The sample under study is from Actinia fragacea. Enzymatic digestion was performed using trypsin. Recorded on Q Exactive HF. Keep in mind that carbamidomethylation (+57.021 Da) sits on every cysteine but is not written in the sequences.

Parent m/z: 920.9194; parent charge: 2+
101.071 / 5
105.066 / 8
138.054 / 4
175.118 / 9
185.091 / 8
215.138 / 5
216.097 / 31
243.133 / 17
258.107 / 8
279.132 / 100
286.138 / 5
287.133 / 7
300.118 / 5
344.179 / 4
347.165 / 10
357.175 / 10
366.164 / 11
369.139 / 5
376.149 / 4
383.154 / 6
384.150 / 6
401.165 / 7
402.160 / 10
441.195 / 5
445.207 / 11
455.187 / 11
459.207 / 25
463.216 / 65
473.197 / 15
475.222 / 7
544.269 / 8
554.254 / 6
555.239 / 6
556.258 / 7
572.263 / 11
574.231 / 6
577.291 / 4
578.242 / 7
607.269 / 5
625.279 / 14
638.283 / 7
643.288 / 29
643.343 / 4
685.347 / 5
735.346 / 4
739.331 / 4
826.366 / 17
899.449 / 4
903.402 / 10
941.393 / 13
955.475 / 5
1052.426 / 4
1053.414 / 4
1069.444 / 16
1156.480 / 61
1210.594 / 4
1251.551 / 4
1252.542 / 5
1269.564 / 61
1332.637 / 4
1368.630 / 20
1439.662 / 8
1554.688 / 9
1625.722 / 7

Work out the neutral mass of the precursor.
1839.824 Da, from (m/z − 1.00728) × 2.

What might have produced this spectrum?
{"SQADAVLSQDSTYQGDR": 0.99}

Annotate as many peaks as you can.
101.07 immonium Q, 175.12 y(1), 216.10 b(2), 258.11 internal ADA, 286.14 internal DAV, 287.13 b(3), 347.17 y(3), 357.18 internal ADAV, 384.15 b(4)-H2O, 402.16 b(4), 455.19 b(5)-H2O, 473.20 b(5), 475.22 y(4), 544.27 a(6), 554.25 b(6)-H2O, 555.24 b(6)-NH3, 572.26 b(6), 638.28 y(5), 685.35 b(7), 739.33 y(6), 826.37 y(7), 941.39 y(8), 1052.43 y(9)-NH3, 1069.44 y(9), 1156.48 y(10), 1251.55 y(11)-H2O, 1252.54 y(11)-NH3, 1269.56 y(11), 1368.63 y(12), 1439.66 y(13), 1554.69 y(14), 1625.72 y(15)